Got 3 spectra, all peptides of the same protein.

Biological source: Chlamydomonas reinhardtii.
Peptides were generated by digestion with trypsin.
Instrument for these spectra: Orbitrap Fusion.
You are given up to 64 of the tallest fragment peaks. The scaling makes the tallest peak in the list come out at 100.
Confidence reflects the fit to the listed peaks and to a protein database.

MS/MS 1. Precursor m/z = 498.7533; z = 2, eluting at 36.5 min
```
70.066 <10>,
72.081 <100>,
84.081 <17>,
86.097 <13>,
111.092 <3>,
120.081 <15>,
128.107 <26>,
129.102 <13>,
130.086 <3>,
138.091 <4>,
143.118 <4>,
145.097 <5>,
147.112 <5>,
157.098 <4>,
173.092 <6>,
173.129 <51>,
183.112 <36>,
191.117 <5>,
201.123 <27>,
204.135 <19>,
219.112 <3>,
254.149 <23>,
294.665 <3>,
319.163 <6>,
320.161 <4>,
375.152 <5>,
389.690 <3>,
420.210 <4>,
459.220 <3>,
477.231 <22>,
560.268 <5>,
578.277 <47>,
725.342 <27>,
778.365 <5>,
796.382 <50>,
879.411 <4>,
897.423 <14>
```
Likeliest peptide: VTAFTGTDGK 0.99
Peak labels: 72.08 (imm(V)); 84.08 (imm(K-NH3)); 120.08 (imm(F)); 129.10 (y1-H2O); 130.09 (y1-NH3); 145.10 (TA-CO internal); 147.11 (y1); 173.09 (TA internal); 173.13 (a2); 183.11 (b2-H2O); 191.12 (AF-CO internal); 201.12 (b2); 204.14 (y2); 219.11 (AF internal); 254.15 (b3-H2O); 319.16 (y3); 320.16 (TAF internal); 375.15 (TGTD internal); 389.69 (y8-H2O 2+); 420.21 (y4); 459.22 (y5-H2O); 477.23 (y5); 560.27 (y6-H2O); 578.28 (y6); 725.34 (y7); 778.37 (y8-H2O); 796.38 (y8); 879.41 (y9-H2O); 897.42 (y9)

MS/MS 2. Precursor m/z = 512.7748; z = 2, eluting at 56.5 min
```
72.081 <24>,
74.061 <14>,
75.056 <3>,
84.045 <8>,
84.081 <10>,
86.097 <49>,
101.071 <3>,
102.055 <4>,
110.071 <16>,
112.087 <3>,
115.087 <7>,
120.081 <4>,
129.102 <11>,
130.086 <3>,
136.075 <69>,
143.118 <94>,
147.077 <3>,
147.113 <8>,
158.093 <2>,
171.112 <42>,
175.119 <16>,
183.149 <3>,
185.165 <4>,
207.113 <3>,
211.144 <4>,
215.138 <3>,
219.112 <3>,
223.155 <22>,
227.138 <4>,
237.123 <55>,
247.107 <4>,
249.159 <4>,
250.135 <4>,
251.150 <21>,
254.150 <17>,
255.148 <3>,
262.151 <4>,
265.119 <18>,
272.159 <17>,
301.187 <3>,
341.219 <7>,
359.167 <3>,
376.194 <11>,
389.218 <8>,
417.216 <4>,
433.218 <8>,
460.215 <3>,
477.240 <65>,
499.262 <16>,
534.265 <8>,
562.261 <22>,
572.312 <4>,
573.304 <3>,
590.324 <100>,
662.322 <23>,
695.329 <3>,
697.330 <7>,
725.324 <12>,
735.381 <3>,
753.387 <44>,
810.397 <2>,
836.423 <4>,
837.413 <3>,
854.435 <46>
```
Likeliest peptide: GITYLTNSR 0.99
Peak labels: 74.06 (imm(T)); 86.10 (imm(L/I)); 112.09 (imm(R-NH3)); 136.08 (imm(Y)); 143.12 (a2); 158.09 (y1-NH3); 171.11 (b2); 175.12 (y1); 215.14 (IT internal); 237.12 (TY-CO internal); 247.11 (TY-H2O internal); 254.15 (b3-H2O); 262.15 (y2); 265.12 (TY internal); 272.16 (b3); 359.17 (y3-NH3); 376.19 (y3); 417.22 (b4-H2O); 460.22 (y4-NH3); 477.24 (y4); 572.31 (y5-H2O); 573.30 (y5-NH3); 590.32 (y5); 735.38 (y6-H2O); 753.39 (y6); 836.42 (y7-H2O); 837.41 (y7-NH3); 854.44 (y7)

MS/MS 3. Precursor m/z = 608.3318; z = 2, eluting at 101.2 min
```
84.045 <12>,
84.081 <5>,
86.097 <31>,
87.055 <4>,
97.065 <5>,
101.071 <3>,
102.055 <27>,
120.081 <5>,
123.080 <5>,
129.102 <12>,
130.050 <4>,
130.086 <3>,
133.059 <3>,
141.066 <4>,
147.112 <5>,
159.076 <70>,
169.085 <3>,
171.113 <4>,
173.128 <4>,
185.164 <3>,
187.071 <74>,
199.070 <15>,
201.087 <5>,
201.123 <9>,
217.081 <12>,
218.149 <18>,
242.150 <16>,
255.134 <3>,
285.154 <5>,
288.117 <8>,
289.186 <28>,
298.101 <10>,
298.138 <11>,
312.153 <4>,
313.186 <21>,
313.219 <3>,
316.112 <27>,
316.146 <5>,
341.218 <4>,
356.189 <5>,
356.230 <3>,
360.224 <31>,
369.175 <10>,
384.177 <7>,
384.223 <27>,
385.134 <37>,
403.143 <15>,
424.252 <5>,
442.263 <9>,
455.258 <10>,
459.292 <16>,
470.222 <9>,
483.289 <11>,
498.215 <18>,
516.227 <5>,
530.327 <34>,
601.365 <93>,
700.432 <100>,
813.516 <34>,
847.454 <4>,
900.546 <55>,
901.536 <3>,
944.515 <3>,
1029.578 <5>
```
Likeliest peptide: DAESLVAAVAAAK 0.99
Peak labels: 84.05 (imm(E-H2O)); 84.08 (imm(K-NH3)); 86.10 (imm(L/I)); 102.06 (imm(E)); 129.10 (y1-H2O); 130.09 (y1-NH3); 147.11 (y1); 159.08 (a2); 171.11 (VA internal); 187.07 (b2); 199.07 (ES-H2O internal); 201.09 (AE internal); 201.12 (y2-NH3); 217.08 (ES internal); 218.15 (y2); 242.15 (VAA internal); 288.12 (a3); 289.19 (y3); 298.10 (b3-H2O); 313.19 (AAVA internal); 316.11 (b3); 341.22 (VAAV internal); 360.22 (y4); 385.13 (b4-H2O); 403.14 (b4); 442.26 (y5-NH3); 459.29 (y5); 498.22 (b5-H2O); 516.23 (b5); 530.33 (y6); 601.37 (y7); 700.43 (y8); 813.52 (y9); 900.55 (y10)

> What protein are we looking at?
monodehydroascorbate reductase (NADH) (CHLRE_17g712100v5, A0A2K3CPN0).

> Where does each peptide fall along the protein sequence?
GITYLTNSR (83-91), DAESLVAAVAAAK (148-160), VTAFTGTDGK (230-239).

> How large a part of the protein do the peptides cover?
Covered: 32 of 445 residues = 7%.